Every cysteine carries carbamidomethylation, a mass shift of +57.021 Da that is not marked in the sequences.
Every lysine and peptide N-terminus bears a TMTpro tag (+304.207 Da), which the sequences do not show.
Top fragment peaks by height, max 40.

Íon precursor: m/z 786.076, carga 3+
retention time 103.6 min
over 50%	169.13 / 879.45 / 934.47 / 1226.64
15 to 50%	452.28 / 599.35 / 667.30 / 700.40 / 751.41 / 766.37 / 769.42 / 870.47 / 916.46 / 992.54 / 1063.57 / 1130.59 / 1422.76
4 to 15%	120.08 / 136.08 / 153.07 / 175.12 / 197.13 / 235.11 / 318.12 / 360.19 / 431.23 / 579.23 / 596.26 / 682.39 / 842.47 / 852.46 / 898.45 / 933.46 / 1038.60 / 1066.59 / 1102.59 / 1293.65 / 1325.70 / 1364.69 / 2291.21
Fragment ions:
y_1	175.12
y_4	596.26
y_5	667.30
y_6	766.37
y_7	879.45
y_8	992.54
y_9	1063.57
y_10	1226.64
y_11	1325.70
y_12	1422.76
b_1	452.28
b_2	599.35
b_3	700.40
b_5	934.47
b_7	1130.59
b_8	1293.65
b_9	1364.69
y_2-NH3	318.12
y_4-NH3	579.23
b_3-H2O	682.39
b_4-H2O	769.42
b_5-CH4SO	870.47
b_5-H2O	916.46
b_7-CH4SO	1066.59
a_7	1102.59
int PV-CO	169.13
int PV	197.13
int YA	235.11
int PVY	360.19
int PVYA	431.23
immonium F	120.08
immonium Y	136.08
First choice: FFTSM(ox)PVYAIIVANFCR
Confidence in the match: 99%
Other contenders: n/a
Modified residues: oxidation on M5
Chemical formula: C104[13C]7H167N23[15N]2O27S2
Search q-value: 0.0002
Measured neutral mass: 2355.206 Da
Order not fixed by the main ion series: S4-M5, N14-C16

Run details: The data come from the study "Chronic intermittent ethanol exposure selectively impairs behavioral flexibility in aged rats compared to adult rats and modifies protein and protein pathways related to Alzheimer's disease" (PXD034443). Sample organism: Rattus norvegicus. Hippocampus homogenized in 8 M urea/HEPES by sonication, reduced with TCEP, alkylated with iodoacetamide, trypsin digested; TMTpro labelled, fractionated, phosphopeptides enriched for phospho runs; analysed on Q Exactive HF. Recorded for this sample: material: hippocampus; time: aged (70 weeks old at start); tmt mix: ethanol gavage and water gavage rats; fraction: 7. Digestion protease: trypsin. Spectrometer: Q Exactive HF.